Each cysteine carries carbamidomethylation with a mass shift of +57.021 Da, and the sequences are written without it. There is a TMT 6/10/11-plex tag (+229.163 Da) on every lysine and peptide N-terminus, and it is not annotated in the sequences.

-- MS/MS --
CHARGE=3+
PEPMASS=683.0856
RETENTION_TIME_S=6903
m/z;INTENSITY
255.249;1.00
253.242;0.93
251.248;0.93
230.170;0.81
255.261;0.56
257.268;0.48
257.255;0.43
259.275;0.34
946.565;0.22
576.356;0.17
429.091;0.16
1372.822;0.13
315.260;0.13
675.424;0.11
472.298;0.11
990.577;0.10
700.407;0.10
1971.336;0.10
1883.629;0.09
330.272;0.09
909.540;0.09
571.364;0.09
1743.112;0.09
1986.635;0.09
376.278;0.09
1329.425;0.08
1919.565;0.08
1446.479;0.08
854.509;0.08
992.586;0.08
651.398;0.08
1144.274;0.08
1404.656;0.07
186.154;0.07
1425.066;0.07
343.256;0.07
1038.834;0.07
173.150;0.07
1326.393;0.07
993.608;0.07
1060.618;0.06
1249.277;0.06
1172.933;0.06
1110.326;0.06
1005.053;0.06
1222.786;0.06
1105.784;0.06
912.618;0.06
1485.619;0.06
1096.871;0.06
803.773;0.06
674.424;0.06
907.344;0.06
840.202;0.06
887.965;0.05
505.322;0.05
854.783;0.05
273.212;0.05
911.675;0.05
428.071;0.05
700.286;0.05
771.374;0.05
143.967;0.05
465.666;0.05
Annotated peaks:
505.322 y2 +KE
576.356 y3 +A
675.424 y4 +V
990.577 y7 +PFA
674.424 y8 2+ +K
343.256 b1 +I
472.298 b2 +E
571.364 b3 +V
700.407 b4 +E
651.398 b7 2+ +KPF
1372.822 b8 +A
315.260 a1
230.170 whole tag
Best match: IEVEKPFAVAKE
Estimated confidence: 0.90
Theoretical neutral mass: 2046.2334 Da | Precursor error: +0.8 ppm

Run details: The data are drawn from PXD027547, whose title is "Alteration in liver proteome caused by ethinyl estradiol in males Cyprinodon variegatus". The biological material was derived from Cyprinodon variegatus. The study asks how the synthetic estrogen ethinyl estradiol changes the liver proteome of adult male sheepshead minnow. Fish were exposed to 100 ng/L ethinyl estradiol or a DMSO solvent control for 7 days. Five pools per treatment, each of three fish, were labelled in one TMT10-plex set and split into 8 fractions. Proteins were subjected to digestion with trypsin. Which instrument? LTQ Orbitrap Elite.